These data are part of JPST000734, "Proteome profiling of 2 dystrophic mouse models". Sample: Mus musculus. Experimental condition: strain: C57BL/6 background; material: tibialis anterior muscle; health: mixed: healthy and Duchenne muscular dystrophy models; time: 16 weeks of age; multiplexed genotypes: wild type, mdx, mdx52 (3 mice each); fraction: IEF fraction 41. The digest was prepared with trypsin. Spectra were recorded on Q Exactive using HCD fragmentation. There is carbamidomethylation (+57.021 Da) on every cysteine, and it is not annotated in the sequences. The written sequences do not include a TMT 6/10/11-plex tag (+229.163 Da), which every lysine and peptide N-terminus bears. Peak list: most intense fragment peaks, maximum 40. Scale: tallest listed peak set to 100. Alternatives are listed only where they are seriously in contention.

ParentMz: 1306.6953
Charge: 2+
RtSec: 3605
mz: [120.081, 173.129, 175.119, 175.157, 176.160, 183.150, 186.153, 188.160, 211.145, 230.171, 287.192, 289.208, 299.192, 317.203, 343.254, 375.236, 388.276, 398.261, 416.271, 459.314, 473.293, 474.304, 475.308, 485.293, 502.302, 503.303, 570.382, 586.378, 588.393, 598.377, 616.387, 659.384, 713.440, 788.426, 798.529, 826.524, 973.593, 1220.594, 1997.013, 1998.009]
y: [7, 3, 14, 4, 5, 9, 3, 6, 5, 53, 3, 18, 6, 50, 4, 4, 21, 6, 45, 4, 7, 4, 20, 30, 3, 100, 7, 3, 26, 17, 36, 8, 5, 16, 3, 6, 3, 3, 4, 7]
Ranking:
1. SVSLPIFSSFVTSQDENAVSLR	firm, 99%
Modified residues: only the fixed ones | Elemental formula: C113[13C]4H187N28[15N]O38 | Monoisotopic mass: 2611.3696 Da | Precursor mass error: +2.5 ppm | Share of listed intensity explained: 89% | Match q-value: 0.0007 | Source protein: Ribosomal L1 domain-containing protein 1 (Rsl1d1, Q8BVY0) | Location: 257-278 | Species: Mus musculus | Precursor neutral mass: 2611.376 Da
Fragment ions: imm. F 120.081, y1 175.119, int LP-CO 183.150, int LP 211.145, cleaved tag 230.171, a1 289.208, b1 317.203, y3 375.236, a2 388.276, b2-H2O 398.261, b2 416.271, y4 474.304, a3 475.308, b3-H2O 485.293, b3 503.303, a4 588.393, b4-H2O 598.377, b4 616.387, y6 659.384, b5 713.440, y7 788.426, a6 798.529, b6 826.524, b7 973.593, y18 1997.013, y18 13C 1998.009